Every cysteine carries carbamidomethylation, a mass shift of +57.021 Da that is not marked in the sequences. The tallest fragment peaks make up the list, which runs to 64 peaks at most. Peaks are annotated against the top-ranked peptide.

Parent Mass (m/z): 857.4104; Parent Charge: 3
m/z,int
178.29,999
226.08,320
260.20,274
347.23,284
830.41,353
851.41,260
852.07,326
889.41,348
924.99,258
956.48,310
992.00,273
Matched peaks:
226.08,b2-H2O
260.20,y2
347.23,y3
851.41,prec-H2O³⁺
889.41,b16²⁺
956.48,y17²⁺
992.00,y18²⁺
Likeliest peptide: ENSQEAHEAIRPSDVNVM[Oxidation]AESLK, probability 60%
Observed mass: 2569.209 Da

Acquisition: The material is from Escherichia coli. The sample: run type: fraction series; strain: K12; material: affinity pull-down eluate from cell lysate; genotype: SPA-tagged yacL; treatment: anti-FLAG pull-down, bait YacL; extract: sulfo-SDA crosslinked tryptic peptides, peptide size exclusion fraction; fraction: SEC fraction 07. Digest: trypsin. Instrument: Orbitrap Fusion Lumos.